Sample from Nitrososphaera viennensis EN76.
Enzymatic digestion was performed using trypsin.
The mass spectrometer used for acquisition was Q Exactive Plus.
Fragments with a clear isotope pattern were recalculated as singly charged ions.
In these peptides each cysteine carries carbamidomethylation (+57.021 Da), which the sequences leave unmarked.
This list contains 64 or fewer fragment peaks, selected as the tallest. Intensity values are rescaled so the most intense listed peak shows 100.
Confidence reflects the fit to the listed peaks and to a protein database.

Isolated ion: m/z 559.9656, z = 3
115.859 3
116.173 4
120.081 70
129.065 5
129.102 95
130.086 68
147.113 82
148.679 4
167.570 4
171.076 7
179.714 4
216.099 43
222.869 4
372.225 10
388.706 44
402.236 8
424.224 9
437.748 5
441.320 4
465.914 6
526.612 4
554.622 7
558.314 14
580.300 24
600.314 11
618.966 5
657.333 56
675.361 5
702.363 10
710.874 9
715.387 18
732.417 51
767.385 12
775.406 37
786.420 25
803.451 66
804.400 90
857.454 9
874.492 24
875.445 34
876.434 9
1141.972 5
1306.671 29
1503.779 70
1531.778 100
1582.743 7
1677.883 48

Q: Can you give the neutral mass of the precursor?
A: It comes to 1676.875 Da, via (m/z − 1.00728) × 3.

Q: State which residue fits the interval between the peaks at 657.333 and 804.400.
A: It works out to 147.067, which fits phenylalanine (F) (residue mass 147.068).

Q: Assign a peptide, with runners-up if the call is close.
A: TNIRDGFAAGRFPQK
Assignment confidence: 99%

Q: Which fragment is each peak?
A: 120.081 -> immonium F; 129.065 -> int. AG; 129.102 -> y1-H2O; 130.086 -> y1-NH3; 147.113 -> y1; 216.099 -> b2; 372.225 -> y3; 402.236 -> y7^2+; 437.748 -> y8^2+; 580.300 -> b11^2+; 600.314 -> b5; 657.333 -> b6; 675.361 -> y12^2+; 702.363 -> b13^2+; 715.387 -> y6-NH3; 732.417 -> y6; 786.420 -> y7-NH3; 803.451 -> y7; 804.400 -> b7; 874.492 -> y8; 875.445 -> b8; 1306.671 -> b12; 1503.779 -> a14; 1531.778 -> b14; 1677.883 -> precursor

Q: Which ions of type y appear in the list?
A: y1, y3, y6, y7, y8 and y12.

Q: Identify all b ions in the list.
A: b2, b5, b6, b7, b8, b11, b12, b13 and b14.

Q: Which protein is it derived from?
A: Large ribosomal subunit protein uL22 (rpl22p, A0A060HD96), residues 75 to 89.

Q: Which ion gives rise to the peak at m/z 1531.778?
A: At m/z 1531.778: b14, corresponding to the first 14 residues (TNIRDGFAAGRFPQ), charge 1+.